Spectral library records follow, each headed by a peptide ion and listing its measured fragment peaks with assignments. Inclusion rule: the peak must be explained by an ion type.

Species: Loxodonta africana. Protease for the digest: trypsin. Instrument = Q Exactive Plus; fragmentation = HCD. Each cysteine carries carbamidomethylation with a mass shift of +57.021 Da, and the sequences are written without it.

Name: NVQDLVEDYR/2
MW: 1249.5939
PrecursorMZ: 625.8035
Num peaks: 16
88.040 101 Imm-D
101.071 95 Imm-Q
175.119 81 y1
186.124 999 a2
214.118 220 b2
244.093 77 int(QD)
338.182 740 y2
453.210 89 y3
510.243 97 y8-H2O 2+
582.253 209 y4
681.320 258 y5
794.404 283 y6
909.428 377 y7
1019.473 84 y8-H2O
1020.463 146 y8-NH3
1037.488 452 y8
Probability: 99%